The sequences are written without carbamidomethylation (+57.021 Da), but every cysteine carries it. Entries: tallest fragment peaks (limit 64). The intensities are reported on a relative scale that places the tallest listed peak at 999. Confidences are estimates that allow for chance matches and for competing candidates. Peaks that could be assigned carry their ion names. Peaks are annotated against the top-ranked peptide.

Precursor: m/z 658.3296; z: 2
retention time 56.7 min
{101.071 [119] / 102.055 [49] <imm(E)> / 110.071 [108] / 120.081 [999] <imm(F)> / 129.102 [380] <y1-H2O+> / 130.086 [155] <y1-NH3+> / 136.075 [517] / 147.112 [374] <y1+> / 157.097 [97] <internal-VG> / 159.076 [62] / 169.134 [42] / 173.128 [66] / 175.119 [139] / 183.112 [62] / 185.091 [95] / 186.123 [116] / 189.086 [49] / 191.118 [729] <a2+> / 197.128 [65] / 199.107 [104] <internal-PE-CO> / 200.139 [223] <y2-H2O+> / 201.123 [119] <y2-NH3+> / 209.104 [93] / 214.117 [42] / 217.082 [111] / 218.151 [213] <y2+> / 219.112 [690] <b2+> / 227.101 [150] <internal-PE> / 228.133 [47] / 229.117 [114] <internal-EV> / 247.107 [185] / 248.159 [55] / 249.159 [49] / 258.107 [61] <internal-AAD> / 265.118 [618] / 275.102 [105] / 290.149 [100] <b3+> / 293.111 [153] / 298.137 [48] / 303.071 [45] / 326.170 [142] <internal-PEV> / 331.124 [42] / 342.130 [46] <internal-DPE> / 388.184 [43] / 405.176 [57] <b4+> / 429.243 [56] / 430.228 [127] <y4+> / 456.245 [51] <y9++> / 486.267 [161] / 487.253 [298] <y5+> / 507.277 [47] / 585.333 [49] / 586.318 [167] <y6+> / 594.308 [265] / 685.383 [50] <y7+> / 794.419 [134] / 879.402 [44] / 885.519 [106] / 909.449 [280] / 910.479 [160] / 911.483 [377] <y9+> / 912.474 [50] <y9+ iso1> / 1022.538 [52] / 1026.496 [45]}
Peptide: FAADPEVVGPN[Deamidated]AK 98%
Bonds covered: 9 of 12; Order taken from the database: F1-A2, P5-E6, P10-N11

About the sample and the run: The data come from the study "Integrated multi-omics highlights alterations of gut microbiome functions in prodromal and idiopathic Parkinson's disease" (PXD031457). Sample conditions: organism: human gut metagenome; material: feces. The proteins underwent trypsin digestion. Tandem mass spectra were obtained on Q Exactive HF.